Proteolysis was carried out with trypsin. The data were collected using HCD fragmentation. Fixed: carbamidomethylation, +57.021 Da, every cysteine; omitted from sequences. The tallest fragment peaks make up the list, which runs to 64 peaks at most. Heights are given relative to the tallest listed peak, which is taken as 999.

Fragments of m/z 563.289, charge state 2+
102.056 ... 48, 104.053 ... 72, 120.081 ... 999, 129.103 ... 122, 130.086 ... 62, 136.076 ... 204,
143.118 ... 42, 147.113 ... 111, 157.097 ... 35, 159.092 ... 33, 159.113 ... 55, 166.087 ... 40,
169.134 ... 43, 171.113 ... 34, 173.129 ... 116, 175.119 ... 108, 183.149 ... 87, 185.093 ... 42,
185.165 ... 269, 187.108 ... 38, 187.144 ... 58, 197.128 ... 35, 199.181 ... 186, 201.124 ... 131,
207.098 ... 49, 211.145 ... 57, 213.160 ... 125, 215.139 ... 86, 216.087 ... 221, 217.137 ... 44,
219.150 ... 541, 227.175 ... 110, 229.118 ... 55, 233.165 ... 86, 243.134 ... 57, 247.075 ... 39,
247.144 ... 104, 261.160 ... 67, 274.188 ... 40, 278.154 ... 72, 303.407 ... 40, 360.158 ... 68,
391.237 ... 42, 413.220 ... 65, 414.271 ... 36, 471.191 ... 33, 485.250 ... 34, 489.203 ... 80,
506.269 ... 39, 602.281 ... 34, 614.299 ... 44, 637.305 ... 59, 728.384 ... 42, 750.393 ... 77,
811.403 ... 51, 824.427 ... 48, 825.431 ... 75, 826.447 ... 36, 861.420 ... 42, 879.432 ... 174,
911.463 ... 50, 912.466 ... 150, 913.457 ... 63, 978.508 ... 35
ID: FVELMDIMK (confidence 0.99)
Modified residues: none
Elemental formula: C51H84N10O14S2
Calculated monoisotopic mass: 1124.5610 Da
Bond coverage: 8 of 8
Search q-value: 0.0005
Neutral mass: 1124.563 Da
Residues the ladder does not order: none
Fragment matches: 102.06 [immonium E], 104.05 [immonium M], 120.08 [immonium F], 129.10 [y1-H2O], 130.09 [y1-NH3], 147.11 [y1], 219.15 [a2], 247.14 [b2], 278.15 [y2], 360.16 [int(LMD)], 391.24 [y3], 489.20 [int(ELMD)], 506.27 [y4], 637.31 [y5], 750.39 [y6], 861.42 [y7-H2O], 879.43 [y7], 978.51 [y8]
Likely also present: VLSPLEYFR, charge 2, m/z 562.31; its peaks: 175.12 [y1], 213.16 [b2], 485.25 [y3], 614.30 [y4], 824.43 [y6], 911.46 [y7]